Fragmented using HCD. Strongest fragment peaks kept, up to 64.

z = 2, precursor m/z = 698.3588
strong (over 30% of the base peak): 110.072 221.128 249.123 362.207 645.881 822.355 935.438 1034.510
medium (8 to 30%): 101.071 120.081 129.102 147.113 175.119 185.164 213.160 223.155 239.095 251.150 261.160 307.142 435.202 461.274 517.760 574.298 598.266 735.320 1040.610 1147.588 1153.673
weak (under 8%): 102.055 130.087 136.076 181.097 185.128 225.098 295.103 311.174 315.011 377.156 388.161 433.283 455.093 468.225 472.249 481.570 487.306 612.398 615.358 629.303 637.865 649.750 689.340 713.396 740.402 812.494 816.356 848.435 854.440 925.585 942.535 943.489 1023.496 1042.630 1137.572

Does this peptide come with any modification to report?
Yes, list carbamidomethylation on C10.

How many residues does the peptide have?
A total of 11 residues.

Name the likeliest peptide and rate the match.
TFLVISHYQC(+57.02)K
ID confidence: very high
Runners-up: none found

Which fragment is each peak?
m/z 147.113: y(1)
m/z 307.142: y(2)
m/z 435.202: y(3)
m/z 598.266: y(4)
m/z 735.320: y(5)
m/z 822.355: y(6)
m/z 935.438: y(7)
m/z 468.225: y(7)^2+
m/z 1034.510: y(8)
m/z 517.760: y(8)^2+
m/z 1147.588: y(9)
m/z 574.298: y(9)^2+
m/z 249.123: b(2)
m/z 362.207: b(3)
m/z 461.274: b(4)
m/z 129.102: y(1)-18
m/z 130.087: y(1)-17
m/z 472.249: b(8)-18^2+
m/z 221.128: a(2)
m/z 433.283: a(4)
m/z 185.164: internal LV-28
m/z 213.160: internal LV
m/z 225.098: internal SH
m/z 261.160: internal FL
m/z 388.161: internal SHY
m/z 101.071: immonium Q
m/z 110.072: immonium H
m/z 120.081: immonium F
m/z 136.076: immonium Y